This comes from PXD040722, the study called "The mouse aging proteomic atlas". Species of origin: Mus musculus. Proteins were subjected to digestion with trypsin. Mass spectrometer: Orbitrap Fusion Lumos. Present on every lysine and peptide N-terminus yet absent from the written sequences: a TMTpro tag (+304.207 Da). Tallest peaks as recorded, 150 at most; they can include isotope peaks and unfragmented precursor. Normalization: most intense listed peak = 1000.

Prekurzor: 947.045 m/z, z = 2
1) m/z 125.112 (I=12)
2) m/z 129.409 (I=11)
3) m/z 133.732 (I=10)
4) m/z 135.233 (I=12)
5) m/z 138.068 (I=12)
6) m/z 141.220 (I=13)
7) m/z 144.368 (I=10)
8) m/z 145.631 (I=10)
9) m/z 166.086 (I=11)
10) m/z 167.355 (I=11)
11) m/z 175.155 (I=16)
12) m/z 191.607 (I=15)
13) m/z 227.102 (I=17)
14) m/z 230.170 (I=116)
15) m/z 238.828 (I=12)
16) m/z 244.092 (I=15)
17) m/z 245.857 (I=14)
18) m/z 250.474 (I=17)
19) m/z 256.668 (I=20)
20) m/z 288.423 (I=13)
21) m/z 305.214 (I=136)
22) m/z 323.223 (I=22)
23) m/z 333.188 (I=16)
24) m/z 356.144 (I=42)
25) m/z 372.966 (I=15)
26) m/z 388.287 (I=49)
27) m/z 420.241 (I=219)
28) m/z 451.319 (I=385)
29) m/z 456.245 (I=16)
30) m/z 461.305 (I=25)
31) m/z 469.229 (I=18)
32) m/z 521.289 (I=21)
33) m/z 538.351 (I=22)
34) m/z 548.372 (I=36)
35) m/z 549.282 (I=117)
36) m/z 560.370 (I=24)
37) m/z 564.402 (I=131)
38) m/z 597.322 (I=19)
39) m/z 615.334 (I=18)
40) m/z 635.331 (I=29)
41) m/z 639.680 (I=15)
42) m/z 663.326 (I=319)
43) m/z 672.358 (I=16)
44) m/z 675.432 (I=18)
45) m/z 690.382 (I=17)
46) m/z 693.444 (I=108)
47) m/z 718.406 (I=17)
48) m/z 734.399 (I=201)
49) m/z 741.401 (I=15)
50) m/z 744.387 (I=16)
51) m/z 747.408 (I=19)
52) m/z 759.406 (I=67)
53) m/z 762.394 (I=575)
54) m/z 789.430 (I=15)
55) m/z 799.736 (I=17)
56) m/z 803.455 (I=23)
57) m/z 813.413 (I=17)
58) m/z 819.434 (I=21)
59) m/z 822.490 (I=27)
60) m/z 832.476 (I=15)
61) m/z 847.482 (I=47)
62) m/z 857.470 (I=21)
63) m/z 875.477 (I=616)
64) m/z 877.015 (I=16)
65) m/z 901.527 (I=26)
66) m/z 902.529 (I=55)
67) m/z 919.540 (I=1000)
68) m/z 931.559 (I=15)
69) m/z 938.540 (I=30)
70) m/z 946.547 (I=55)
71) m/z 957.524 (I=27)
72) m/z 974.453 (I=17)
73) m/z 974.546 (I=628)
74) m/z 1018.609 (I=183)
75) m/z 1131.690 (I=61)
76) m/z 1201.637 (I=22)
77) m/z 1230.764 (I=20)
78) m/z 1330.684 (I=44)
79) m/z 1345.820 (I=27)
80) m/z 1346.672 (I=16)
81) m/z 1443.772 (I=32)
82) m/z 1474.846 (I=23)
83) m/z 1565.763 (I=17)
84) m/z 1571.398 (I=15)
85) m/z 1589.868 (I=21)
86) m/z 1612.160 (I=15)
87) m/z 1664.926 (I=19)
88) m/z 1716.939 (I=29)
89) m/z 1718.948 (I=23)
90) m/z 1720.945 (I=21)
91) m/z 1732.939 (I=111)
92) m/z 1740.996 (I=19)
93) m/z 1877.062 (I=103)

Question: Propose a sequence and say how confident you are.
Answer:
- DENVIVPEEIK (very strong)

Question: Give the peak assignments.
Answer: 227.102 -> internal PE | 244.092 -> internal EN | 305.214 -> intact tag | 356.144 -> internal PEE | 420.241 -> b1 | 451.319 -> y1 | 456.245 -> internal ENVI | 469.229 -> internal PEEI | 521.289 -> a2 | 549.282 -> b2 | 564.402 -> y2 | 635.331 -> a3 | 663.326 -> b3 | 675.432 -> y3-H2O | 693.444 -> y3 | 734.399 -> a4 | 744.387 -> b4-H2O | 762.394 -> b4 | 822.490 -> y4 | 847.482 -> a5 | 857.470 -> b5-H2O | 875.477 -> b5 | 901.527 -> y5-H2O | 919.540 -> y5 | 946.547 -> a6 | 957.524 -> b6-NH3 | 974.546 -> b6 | 1018.609 -> y6 | 1131.690 -> y7 | 1230.764 -> y8

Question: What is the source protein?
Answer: Titin (Ttn, A2ASS6), residues 16505 to 16515.

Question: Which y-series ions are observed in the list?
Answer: y1, y2, y3, y4, y5, y6, y7 and y8.

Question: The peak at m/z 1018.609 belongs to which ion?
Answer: m/z: 1018.609 | Ion: y6 | Description: the last 6 residues (VPEEIK), charge 1+